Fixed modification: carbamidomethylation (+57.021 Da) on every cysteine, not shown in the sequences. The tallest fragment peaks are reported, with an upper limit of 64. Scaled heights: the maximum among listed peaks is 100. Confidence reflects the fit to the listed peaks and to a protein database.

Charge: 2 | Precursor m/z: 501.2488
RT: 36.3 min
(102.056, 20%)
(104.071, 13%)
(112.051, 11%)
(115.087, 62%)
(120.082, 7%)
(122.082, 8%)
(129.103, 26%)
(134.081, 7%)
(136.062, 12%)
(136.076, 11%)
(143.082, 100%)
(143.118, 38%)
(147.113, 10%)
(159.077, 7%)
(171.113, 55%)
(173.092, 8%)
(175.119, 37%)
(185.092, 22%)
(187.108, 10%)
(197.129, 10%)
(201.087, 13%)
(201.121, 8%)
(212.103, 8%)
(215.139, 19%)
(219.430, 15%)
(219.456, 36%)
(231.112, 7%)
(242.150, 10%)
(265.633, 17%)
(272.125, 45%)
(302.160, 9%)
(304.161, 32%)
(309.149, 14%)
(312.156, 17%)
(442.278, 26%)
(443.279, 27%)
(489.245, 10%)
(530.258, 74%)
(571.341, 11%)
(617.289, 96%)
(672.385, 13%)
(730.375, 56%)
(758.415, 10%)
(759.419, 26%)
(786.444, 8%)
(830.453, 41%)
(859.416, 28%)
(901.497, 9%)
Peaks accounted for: 102.056 immonium E | 115.087 a_2 | 143.082 b_2 | 173.092 int AE-CO | 175.119 y_1 | 185.092 int SP | 201.087 int AE | 265.633 y_4++ | 272.125 b_3 | 304.161 y_2 | 309.149 y_5++ | 530.258 y_4 | 617.289 y_5 | 730.375 y_6 | 859.416 y_7
Matches: {"AAELSPEER": "almost certain, 99%"}
Mods: none | Molecular formula: C41H68N12O17 | Theoretical neutral mass: 1000.4825 Da | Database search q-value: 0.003 | Source protein: RNA-binding E3 ubiquitin-protein ligase MEX3C (MEX3C, Q5U5Q3) | Residues: 84-92 | Neutral mass: 1000.483 Da | Order taken from the database: P6-E7

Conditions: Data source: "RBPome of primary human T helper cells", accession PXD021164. The biological source of the sample is Homo sapiens. Recorded for this sample: material: induced regulatory CD4+ T cells; treatment: UV crosslinking; extract: oligo-dT RNA interactome capture eluate, RNase treated. Digestion of the proteins employed trypsin. Note that the data were acquired on Q Exactive HF with HCD fragmentation.